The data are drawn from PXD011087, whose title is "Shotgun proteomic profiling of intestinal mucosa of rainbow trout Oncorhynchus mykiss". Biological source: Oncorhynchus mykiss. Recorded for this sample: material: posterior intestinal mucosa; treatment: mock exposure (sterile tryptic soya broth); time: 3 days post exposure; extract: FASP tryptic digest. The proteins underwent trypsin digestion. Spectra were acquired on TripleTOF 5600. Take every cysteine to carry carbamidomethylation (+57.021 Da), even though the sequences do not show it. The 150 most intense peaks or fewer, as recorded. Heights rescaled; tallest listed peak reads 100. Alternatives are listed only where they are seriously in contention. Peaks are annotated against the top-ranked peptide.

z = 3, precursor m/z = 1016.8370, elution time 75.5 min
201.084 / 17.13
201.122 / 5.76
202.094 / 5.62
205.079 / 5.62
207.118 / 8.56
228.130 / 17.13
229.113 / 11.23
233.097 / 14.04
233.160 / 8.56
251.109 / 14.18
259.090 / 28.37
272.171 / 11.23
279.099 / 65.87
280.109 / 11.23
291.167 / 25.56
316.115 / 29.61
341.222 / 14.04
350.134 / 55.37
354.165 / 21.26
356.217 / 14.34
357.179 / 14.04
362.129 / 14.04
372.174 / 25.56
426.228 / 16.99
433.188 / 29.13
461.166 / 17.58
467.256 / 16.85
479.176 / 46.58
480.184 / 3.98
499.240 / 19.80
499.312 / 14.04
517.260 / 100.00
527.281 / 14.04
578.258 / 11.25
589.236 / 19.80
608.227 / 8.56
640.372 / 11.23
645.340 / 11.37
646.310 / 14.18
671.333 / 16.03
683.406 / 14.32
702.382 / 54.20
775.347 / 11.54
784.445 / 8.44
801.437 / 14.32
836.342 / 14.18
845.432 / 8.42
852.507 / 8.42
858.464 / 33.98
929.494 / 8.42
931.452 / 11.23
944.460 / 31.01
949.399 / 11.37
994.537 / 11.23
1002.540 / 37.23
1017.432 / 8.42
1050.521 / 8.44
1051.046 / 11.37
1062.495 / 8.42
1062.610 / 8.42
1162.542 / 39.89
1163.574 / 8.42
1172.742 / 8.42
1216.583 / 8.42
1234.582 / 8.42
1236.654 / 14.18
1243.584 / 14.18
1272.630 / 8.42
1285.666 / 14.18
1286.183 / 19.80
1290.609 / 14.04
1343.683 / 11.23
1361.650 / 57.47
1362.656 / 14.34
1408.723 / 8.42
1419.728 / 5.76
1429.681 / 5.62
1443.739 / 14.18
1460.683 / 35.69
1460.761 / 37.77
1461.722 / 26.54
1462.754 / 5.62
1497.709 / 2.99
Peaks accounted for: y3 +SGK at 291.167, y5 +PE at 517.260, y7 +GK at 702.382, y8 +V at 801.437, y9 +G at 858.464, y11 +GS at 1002.540, y12 +C at 1162.542, y13 +Q at 1290.609, y14 +A at 1361.650, y18++ at 944.460, y24++ at 1285.666, b2 +YD at 279.099, b3 +A at 350.134, b4 +E at 479.176, b7 +VEE at 836.342, b8 +L at 949.399, b9 +L at 1062.495, y4-NH3++ at 202.094, b4-H2O at 461.166, internal EE at 259.090, internal DAE at 316.115, internal EEL-H2O at 354.165, internal ELL at 356.217, internal EEL at 372.174, b4 isotope at 480.184, y14 isotope at 1362.656
Best candidate: YDAEVEELLVQWIVAQCGSGVGKPESGK
Certainty: confident
Chemical formula: C134H210N34O45S
Theoretical neutral mass: 3047.4910 Da
Error: -0.6 ppm
Share of listed intensity explained: 52%
Backbone bonds with an ion: 16 of 27
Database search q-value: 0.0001
Stretches of unproven order: Y1-D2, V5-E7, Q11-V14, G18-S19, G22-K23, P24-E25, S26-K28